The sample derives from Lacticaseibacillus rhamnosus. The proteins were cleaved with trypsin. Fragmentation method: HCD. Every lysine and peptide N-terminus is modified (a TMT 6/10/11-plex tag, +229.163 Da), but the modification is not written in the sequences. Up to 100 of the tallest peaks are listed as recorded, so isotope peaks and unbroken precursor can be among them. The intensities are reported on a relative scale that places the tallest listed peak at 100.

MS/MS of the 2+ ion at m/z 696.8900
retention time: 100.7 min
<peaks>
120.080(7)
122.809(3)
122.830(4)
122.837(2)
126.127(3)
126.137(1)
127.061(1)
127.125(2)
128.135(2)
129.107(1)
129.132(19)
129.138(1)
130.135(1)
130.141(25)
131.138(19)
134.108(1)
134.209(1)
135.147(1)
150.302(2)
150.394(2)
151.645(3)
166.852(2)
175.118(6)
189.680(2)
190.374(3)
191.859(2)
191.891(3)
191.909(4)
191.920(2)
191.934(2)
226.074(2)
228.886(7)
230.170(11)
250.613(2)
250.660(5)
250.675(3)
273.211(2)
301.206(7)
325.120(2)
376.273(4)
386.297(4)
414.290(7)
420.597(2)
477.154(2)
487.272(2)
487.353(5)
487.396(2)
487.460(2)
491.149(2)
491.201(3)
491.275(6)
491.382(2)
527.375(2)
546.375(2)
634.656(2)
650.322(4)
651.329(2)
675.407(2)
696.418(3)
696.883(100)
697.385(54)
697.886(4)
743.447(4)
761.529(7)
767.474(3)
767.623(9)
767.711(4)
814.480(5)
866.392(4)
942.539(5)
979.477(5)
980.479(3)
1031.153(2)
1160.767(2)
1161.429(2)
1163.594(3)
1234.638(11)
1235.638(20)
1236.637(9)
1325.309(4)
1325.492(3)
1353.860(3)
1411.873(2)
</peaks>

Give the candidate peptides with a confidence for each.
AIISEAAGFER
Match probability: 99%

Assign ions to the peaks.
mz,ion
120.080,imm(F)
126.127,reporter
126.137,reporter
127.125,reporter
128.135,reporter
129.132,reporter
129.138,reporter
130.135,reporter
130.141,reporter
131.138,reporter
175.118,y1
230.170,intact tag
273.211,a1
301.206,b1
386.297,a2
414.290,b2
527.375,b3
650.322,y6
651.329,y6 isotope
696.883,p++
697.385,p++ isotope
697.886,p++ 2nd isotope
743.447,b5
814.480,b6
866.392,y8
942.539,b8
979.477,y9
980.479,y9 isotope

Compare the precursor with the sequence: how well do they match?
From the calculated m/z, 696.8879, an error of +3.1 ppm follows.

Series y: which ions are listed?
y1, y6, y8 and y9.

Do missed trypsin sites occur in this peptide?
None.